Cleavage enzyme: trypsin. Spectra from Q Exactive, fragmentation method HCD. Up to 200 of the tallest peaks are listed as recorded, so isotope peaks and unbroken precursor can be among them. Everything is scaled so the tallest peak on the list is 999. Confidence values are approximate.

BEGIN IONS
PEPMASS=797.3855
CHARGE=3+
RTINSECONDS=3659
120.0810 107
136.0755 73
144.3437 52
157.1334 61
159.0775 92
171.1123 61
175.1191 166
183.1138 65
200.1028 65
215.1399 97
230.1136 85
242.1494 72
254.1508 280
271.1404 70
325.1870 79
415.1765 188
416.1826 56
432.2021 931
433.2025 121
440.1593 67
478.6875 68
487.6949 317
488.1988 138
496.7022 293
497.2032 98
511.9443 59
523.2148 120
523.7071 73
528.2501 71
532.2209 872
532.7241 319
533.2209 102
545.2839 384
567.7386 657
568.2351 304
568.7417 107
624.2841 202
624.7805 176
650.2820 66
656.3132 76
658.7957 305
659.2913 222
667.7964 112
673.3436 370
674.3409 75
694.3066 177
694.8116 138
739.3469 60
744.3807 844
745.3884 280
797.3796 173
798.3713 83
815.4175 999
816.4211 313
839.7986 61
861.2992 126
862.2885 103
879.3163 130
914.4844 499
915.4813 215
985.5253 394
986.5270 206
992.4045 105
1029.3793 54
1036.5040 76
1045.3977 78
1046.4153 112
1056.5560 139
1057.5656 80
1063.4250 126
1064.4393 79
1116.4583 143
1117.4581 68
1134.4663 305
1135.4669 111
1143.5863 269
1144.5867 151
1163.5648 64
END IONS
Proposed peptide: QADNM[+15.9949]TDSLAALSAAVAAQLPC[+57.0215]R
Est. probability: 99%
Other possibilities: none
Molecular formula: C97H164N30O36S2
Intensity explained: 58%
Bonds covered: 15 of 22
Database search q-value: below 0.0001
Measured neutral mass: 2389.135 Da
Order not fixed by the main ion series: Q1-A2, D3-S8, P21-C22
Assignments: 159.0775 internal SA; 171.1123 internal AV; 175.1191 y1; 200.1028 b2; 230.1136 internal SAA; 242.1494 internal QL; 271.1404 internal AAQ; 415.1765 y3-NH3; 416.1826 y3-NH3 isotope; 432.2021 y3; 433.2025 y3 isotope; 528.2501 y4-NH3; 545.2839 y4; 656.3132 y5-NH3; 673.3436 y5; 674.3409 y5 isotope; 744.3807 y6; 745.3884 y6 isotope; 797.3796 p+++; 815.4175 y7; 816.4211 y7 isotope; 861.2992 b8-H2O; 862.2885 b8-NH3; 879.3163 b8; 914.4844 y8; 915.4813 y8 isotope; 985.5253 y9; 986.5270 y9 isotope; 992.4045 b9; 1046.4153 b10-NH3; 1056.5560 y10; 1057.5656 y10 isotope; 1063.4250 b10; 1116.4583 b11-H2O; 1117.4581 b11-H2O isotope; 1134.4663 b11; 1135.4669 b11 isotope; 1143.5863 y11; 1144.5867 y11 isotope